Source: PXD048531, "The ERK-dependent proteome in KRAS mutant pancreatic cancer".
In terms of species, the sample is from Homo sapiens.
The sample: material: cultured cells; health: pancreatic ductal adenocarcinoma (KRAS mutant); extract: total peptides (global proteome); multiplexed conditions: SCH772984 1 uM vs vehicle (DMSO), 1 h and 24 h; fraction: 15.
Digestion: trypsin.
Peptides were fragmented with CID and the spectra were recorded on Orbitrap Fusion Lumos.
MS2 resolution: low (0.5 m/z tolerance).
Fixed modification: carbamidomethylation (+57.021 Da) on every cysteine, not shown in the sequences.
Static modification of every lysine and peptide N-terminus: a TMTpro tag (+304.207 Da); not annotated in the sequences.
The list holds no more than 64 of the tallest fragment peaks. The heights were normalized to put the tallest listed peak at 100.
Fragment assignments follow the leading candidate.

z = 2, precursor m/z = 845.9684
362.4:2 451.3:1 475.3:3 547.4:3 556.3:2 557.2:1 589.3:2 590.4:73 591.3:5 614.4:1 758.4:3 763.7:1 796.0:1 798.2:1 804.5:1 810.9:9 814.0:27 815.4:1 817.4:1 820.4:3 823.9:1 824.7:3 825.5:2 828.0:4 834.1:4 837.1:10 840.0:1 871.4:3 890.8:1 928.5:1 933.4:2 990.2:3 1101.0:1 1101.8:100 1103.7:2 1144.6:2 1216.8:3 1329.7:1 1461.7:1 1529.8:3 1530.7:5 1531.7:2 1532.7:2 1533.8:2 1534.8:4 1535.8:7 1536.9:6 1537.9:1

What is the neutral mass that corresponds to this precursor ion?
M = (m/z − 1.00728) × 2 = 1689.922 Da.

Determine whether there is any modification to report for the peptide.
No, there is none to report.

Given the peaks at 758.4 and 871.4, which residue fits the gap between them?
The step is 113.0; leucine or isoleucine (L/I) has residue mass 113.1 and matches it.

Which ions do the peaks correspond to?
547.4 (y5+) | 820.4 (y8+ +GSE) | 1101.8 (y11+ +PAL) | 1216.8 (y12+ +D) | 362.4 (b1+ +G) | 475.3 (b2+ +L) | 590.4 (b3+ +D) | 758.4 (b5+ +PA) | 871.4 (b6+ +L) | 1144.6 (b9+ +GSE) | 837.1 (parent-H2O++) | 591.3 (b3+ isotope)

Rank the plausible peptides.
GLDPALGSETLASR, 99%

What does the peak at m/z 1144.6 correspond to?
What appears at m/z 1144.6 is b9+, namely the first 9 residues (GLDPALGSE), charge 1+.

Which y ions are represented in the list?
y5, y8, y11 and y12.

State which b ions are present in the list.
b1, b2, b3, b5, b6 and b9.